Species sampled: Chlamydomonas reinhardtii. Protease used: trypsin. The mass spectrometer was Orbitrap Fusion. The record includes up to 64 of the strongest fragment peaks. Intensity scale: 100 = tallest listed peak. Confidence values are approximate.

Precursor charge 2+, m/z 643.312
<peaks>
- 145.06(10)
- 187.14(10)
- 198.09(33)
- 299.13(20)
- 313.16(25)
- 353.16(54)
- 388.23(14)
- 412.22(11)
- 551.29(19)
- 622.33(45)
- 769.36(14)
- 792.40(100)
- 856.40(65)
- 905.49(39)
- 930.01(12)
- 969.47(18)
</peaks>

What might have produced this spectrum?
GSATLSM(ox)AYAAAR
P(correct): 99%
Not ruled out: -

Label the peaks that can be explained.
b2 (145.06), b3-H2O (198.09), b4-H2O (299.13), y4 (388.23), b5-H2O (412.22), y5 (551.29), y6 (622.33), y7 (769.36), y8-CH4SO (792.40), y8 (856.40), y9-CH4SO (905.49), y9 (969.47)

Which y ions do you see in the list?
y4, y5, y6, y7, y8 and y9.

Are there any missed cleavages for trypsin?
No missed cleavages.

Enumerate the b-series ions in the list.
b2.

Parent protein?
malate dehydrogenase (MDH2, P93106), residues 257 to 269 (not unique: other genes encoding it, 1).